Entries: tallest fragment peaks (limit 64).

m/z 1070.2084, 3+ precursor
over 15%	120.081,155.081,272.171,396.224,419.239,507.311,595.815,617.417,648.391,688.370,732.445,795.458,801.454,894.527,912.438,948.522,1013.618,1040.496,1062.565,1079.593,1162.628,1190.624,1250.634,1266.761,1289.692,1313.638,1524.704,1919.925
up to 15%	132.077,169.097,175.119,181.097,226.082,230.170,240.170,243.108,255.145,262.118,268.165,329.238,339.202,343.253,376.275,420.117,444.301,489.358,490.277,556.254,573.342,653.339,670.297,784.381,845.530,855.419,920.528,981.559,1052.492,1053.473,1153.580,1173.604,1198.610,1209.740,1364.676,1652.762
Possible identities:
#1 [TMT6plex]-LTEDLFNQVPGIQC[Carbamidomethyl]NPLQGAMYAFPR (99%)
PTMs: a TMT 6/10/11-plex tag on the N-terminus and carbamidomethylation on C14
Monoisotopic mass: 3207.6048 Da
Precursor error: -0.5 ppm
Matched intensity: 70%
Backbone bonds with an ion: 23 of 25
Protein's organism: Mus musculus
Peak annotations: y1+ (175.12), y2+ (272.17), y3+ (419.24), y4+ (490.28), y5+ (653.34), y6+ (784.38), y7+ (855.42), y8+ (912.44), y9+ (1040.50), y10+ (1153.58), y11+ (1250.63), y12+ (1364.68), y13+ (1524.70), y14+ (1652.76), y17+ (1919.93), b1+ (343.25), b2+ (444.30), b3+ (573.34), b4+ (688.37), b5+ (801.45), b6+ (948.52), b7+ (1062.57), b8+ (1190.62), b9+ (1289.69), y2-NH3+ (255.15), b8-NH3+ (1173.60), a6+ (920.53), a8+ (1162.63), int PG (155.08), int NQ (243.11), int FN (262.12), int PGI (268.17), int PLQ (339.20), int PGIQ (396.22), int PGIQC[Carbamidomethyl] (556.25), int PGIQC[Carbamidomethyl]N (670.30), Imm-F (120.08), intact tag (230.17)

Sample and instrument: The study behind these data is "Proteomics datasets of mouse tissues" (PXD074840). Sample organism: Mus musculus. Sample conditions: strain: C57BL/6N; sex: male and female mixed in TMT set. The protease used was trypsin. The spectra come from Orbitrap Exploris 240, and fragmentation was by HCD.